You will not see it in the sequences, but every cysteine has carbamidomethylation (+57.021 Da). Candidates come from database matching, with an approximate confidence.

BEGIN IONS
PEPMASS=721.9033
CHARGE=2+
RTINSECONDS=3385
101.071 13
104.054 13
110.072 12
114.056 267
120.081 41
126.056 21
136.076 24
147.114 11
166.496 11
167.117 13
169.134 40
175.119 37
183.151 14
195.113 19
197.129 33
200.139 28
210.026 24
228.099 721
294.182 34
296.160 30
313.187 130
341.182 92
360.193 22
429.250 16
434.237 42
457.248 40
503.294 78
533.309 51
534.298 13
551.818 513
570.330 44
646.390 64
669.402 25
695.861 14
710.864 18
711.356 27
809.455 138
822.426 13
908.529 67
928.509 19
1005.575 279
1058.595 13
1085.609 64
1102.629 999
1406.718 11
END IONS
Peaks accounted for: y1 +R = 175.12, y4 +STA = 434.24, y5 +V = 533.31, y6 +I = 646.39, y7 +Y = 809.46, y8 +V = 908.53, y9 +P = 1005.58, y9++ = 503.29, y10 +P = 1102.63, y10++ = 551.82, b1 +(+42.01)-A = 114.06, b2 +N = 228.10, b3 +L = 341.18, y10-NH3 = 1085.61, a3 = 313.19, int(PP-CO) = 167.12, int(PV-CO) = 169.13, int(PP) = 195.11, int(PV) = 197.13, int(PPV) = 294.18, int(PVY) = 360.19, int(PPVY) = 457.25, int(PPVYI) = 570.33, int(PPVYIV) = 669.40, imm(Y) = 136.08
Suggested sequence: (+42.01)-ANLPPVYIVSTAR
P(correct): 0.99
Modified residues: acetylation on the N-terminus | Theoretical neutral mass: 1441.7929 Da | Mass error: -0.6 ppm | From protein: Acetyl-CoA acetyltransferase ERG10, cytosolic (ERG10, I1RY81) | Position in protein: 2-14 | Species: Gibberella zeae | Observed mass: 1441.792 Da | Order taken from the database: S10-A12

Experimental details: Sample organism: Fusarium graminearum. Sample conditions: extract: stress granule-enriched fraction. The protease used was trypsin. Instrument | Q Exactive.